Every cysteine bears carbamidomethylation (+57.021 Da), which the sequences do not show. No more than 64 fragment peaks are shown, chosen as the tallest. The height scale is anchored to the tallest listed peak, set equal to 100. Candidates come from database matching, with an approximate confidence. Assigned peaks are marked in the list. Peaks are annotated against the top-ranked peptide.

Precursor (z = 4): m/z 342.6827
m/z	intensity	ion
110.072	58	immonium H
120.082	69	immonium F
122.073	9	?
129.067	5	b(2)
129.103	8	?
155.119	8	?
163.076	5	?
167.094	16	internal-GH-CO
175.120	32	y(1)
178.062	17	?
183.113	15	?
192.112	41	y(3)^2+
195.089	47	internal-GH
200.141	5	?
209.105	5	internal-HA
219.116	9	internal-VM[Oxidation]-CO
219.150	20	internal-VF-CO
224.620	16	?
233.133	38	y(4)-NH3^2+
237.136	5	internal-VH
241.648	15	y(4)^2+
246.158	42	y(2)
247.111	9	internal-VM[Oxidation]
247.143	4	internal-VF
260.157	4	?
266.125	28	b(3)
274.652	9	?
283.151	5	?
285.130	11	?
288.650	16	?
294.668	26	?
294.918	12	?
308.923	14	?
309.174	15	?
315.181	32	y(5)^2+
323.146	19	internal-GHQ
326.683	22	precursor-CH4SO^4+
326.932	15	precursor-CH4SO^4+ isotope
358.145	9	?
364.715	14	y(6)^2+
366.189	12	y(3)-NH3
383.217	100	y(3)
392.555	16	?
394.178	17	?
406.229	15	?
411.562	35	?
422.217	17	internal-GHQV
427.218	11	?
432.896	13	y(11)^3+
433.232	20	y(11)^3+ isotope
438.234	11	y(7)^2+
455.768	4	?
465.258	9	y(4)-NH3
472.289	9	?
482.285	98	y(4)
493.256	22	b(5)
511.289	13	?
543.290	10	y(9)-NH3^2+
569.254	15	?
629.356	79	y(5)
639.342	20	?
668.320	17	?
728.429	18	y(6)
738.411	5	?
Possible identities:
#1 AGHQVM[Oxidation]VFVHAR	confident
Elemental formula: C60H94N20O15S
Monoisotopic mass: 1366.6928 Da
Matched intensity: 71%
Protein: Activating signal cointegrator 1 complex subunit 3 (ASCC3, Q8N3C0)
Residues: 714-725
Taxon: Homo sapiens

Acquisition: Sample from Homo sapiens. Protease used: trypsin. Fragmentation = HCD.